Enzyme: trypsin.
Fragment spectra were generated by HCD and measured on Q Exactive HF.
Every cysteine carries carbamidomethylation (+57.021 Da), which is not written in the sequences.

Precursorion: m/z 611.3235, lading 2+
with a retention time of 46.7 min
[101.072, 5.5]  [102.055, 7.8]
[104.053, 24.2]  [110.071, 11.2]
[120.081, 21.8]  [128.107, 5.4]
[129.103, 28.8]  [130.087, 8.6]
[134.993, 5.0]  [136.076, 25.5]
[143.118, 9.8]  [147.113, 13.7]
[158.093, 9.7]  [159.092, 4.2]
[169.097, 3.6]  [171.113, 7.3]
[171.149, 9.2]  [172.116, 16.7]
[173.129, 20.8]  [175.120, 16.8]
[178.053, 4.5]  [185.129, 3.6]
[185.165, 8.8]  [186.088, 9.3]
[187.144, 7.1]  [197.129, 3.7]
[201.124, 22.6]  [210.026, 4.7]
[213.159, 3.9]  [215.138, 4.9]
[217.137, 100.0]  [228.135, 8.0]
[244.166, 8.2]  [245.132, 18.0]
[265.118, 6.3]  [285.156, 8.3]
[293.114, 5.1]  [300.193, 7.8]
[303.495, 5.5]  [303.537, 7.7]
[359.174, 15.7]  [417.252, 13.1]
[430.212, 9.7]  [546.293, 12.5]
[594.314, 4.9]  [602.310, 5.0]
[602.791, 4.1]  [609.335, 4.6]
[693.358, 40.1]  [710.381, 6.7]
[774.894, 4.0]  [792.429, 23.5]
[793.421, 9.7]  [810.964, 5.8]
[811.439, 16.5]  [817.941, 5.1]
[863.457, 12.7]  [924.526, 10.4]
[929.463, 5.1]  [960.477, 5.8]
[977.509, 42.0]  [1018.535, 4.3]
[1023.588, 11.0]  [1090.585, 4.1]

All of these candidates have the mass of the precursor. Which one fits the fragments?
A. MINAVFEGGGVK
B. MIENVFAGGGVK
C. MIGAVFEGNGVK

Pick A, MINAVFEGGGVK. Count of matched b and y ions: 11 for A, 5 for B and 5 for C.

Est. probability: 99%
What each peak is:
| m/z | ion |
|---|---|
| 147.113 | y1 |
| 417.252 | y5 |
| 546.293 | y6 |
| 693.358 | y7 |
| 792.429 | y8 |
| 863.457 | y9 |
| 977.509 | y10 |
| 1090.585 | y11 |
| 245.132 | b2 |
| 359.174 | b3 |
| 430.212 | b4 |
| 129.103 | y1-18 |
| 130.087 | y1-17 |
| 960.477 | y10-17 |
| 217.137 | a2 |
| 602.310 | prec-18^2 |
| 143.118 | int AV-28 |
| 158.093 | int NA-28 |
| 171.113 | int AV |
| 186.088 | int NA |
| 228.135 | int IN |
| 285.156 | int NAV |
| 102.055 | Imm-E |
| 104.053 | Imm-M |
| 120.081 | Imm-F |